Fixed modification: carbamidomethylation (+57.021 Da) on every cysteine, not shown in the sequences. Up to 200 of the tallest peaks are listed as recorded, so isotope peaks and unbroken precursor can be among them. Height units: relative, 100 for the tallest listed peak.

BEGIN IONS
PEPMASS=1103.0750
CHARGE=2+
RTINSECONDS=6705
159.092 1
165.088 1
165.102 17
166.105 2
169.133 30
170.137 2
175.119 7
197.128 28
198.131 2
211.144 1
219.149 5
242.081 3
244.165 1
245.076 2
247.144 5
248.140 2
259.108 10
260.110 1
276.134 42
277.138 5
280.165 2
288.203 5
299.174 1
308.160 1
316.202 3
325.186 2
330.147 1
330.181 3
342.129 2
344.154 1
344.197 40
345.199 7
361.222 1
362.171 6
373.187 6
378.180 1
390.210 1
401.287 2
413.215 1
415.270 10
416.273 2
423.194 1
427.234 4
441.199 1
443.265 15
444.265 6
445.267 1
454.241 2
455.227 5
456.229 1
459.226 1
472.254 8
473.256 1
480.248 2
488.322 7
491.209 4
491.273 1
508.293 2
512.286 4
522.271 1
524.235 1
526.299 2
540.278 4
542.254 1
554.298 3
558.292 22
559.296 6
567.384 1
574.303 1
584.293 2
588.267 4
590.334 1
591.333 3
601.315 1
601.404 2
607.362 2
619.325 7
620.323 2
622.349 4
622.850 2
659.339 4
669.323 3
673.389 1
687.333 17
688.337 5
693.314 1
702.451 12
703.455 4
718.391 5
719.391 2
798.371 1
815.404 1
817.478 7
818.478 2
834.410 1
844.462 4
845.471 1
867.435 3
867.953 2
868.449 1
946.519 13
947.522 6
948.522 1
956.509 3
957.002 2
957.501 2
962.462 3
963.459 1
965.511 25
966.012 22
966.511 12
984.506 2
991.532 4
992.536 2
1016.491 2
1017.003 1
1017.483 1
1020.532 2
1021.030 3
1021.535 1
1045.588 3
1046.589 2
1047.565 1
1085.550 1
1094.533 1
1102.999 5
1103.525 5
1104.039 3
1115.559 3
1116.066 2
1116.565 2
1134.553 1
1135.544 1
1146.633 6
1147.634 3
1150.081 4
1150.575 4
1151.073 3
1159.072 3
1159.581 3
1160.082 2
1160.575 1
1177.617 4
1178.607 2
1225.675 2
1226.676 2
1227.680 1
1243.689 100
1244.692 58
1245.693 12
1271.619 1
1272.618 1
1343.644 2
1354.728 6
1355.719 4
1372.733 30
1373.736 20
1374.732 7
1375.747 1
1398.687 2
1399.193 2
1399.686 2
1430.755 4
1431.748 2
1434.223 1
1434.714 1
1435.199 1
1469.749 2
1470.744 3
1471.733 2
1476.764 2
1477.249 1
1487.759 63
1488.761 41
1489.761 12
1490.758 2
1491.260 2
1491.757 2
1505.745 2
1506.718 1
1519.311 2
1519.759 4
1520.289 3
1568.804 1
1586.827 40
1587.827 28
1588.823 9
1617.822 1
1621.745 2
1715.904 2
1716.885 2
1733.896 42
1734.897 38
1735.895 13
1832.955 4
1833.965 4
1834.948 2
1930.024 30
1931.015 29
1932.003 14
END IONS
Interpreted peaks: y1+ 175.119; y2+ 288.203; y3+ 401.287; y4+ 488.322; y5+ 601.404; y6+ 702.451; y7+ 817.478; y8+ 946.519; y9+ 1045.588; y10+ 1146.633; y11+ 1243.689; y11++ 622.349; y12+ 1372.733; y13+ 1487.759; y14+ 1586.827; y15+ 1733.896; y16+ 1832.955; y17+ 1930.024; y17++ 965.511; b2+ 276.134; b3+ 373.187; b4+ 472.254; b5+ 619.325; b6+ 718.391; b8+ 962.462; y11-H2O+ 1225.675; y12-H2O+ 1354.728; y13-H2O+ 1469.749; y13-NH3+ 1470.744; y14-H2O+ 1568.804; y17-H2O++ 956.509; y18-H2O++ 1020.532; b2-NH3+ 259.108; b4-H2O+ 454.241; b4-NH3+ 455.227; b5-H2O+ 601.315; b7-H2O+ 815.404; a2+ 248.140; a5+ 591.333; PV-CO internal 169.133; PV internal 197.128; VF-CO internal 219.149; DE internal 245.076; VF internal 247.144; QPV internal 325.186; DEP internal 342.129; PVF internal 344.197; FVD internal 362.171; VDEP internal 441.199; PVFV internal 443.265; PVFVD internal 558.292; PVFVDE internal 687.333; PV-CO internal isotope 170.137; PV internal isotope 198.131; b2-NH3+ isotope 260.110; b2+ isotope 277.138; PVF internal isotope 345.199; PVFV internal isotope 444.265; PVFV internal 2nd isotope 445.267; b4-NH3+ isotope 456.229; b4+ isotope 473.256; PVFVD internal isotope 559.296; b5+ isotope 620.323; y11++ isotope 622.850; PVFVDE internal isotope 688.337; y6+ isotope 703.455; b6+ isotope 719.391; y7+ isotope 818.478; y8+ isotope 947.522; y8+ 2nd isotope 948.522; b8+ isotope 963.459; y17++ isotope 966.012; y17++ 2nd isotope 966.511; y18-H2O++ isotope 1021.030; y18-H2O++ 2nd isotope 1021.535; y9+ isotope 1046.589; y10+ isotope 1147.634; y11-H2O+ isotope 1226.676; y11-H2O+ 2nd isotope 1227.680; y11+ isotope 1244.692; y11+ 2nd isotope 1245.693; y12+ isotope 1373.736; y12+ 2nd isotope 1374.732; y12+ 3rd isotope 1375.747; y13+ isotope 1488.761; y13+ 2nd isotope 1489.761; y13+ 3rd isotope 1490.758; y14+ isotope 1587.827; y14+ 2nd isotope 1588.823; y15+ isotope 1734.897; y15+ 2nd isotope 1735.895; y16+ isotope 1833.965; y17+ isotope 1931.015; y17+ 2nd isotope 1932.003
Sequences that fit:
1. FQPVFVDEPTVEDTISILR [very high, 99%]
Mods: none; Molecular formula: C101H157N23O32; Calculated monoisotopic mass: 2204.1365 Da; Precursor error: -0.5 ppm; Intensity explained: 82%; Backbone bonds with an ion: 17 of 18; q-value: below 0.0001

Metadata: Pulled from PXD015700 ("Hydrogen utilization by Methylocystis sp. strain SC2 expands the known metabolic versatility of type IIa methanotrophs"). Material from Methylocystis hydrogenophila was analysed. Conditions of this sample: strain: SC2; material: cells. enzyme=trypsin. Instrument: Q Exactive.